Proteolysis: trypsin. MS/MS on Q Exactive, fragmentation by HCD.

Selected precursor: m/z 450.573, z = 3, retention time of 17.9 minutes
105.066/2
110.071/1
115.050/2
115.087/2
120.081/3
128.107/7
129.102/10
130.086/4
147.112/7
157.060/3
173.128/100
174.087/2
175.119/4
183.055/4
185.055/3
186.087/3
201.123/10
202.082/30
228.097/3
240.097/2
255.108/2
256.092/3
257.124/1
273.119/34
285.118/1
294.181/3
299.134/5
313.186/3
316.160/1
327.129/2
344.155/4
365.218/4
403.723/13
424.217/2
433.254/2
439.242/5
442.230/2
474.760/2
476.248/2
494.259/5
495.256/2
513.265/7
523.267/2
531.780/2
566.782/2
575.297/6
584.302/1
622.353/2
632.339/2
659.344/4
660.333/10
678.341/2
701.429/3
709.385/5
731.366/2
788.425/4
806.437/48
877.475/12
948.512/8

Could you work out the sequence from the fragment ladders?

Since the precursor at m/z 450.573 has charge 3+, its neutral mass is 1348.697 Da.

y fragments, read from the C-terminus, starting with one water and one proton (19.018):
y1 147.112: +128.094 = K
y2 294.181: +147.069 = F
y3 365.218: +71.037 = A
y4 494.259: +129.041 = E
y5 622.353: +128.094 = K
y6 709.385: +87.032 = S
y7 806.437: +97.052 = P
y8 877.475: +71.038 = A
y9 948.512: +71.037 = A
Gap between the last y ion and the whole peptide (MH+): 401.19 = a stretch that the mass alone does not identify

From these steps alone: <gap 401.19>AAPSKEAFK.

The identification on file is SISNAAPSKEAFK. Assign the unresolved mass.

401.19 Da is SISN, whose residues add up to 401.191.
Peptide mass: 1348.699 Da (calculated).

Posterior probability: 99%
Explained peaks: immonium F 120.081, y1-H2O+ 129.102, y1-NH3+ 130.086, y1+ 147.112, a2+ 173.128, int(SN-CO) 174.087, int(NA) 186.087, b2+ 201.123, int(SN) 202.082, int(SNA-H2O) 255.108, int(NAA) 257.124, int(SNA) 273.119, y2+ 294.181, int(PSK) 313.186, int(SNAA) 344.155, y3+ 365.218, y7++ 403.723, y8++ 439.242, int(PSKE) 442.230, y9++ 474.760, y4-H2O+ 476.248, y4+ 494.259, int(PSKEA) 513.265, y10-NH3++ 523.267, y10++ 531.780, y11-NH3++ 566.782, y11++ 575.297, y5+ 622.353, int(PSKEAF) 660.333, y6+ 709.385, y7-H2O+ 788.425, y7+ 806.437, y8+ 877.475, y9+ 948.512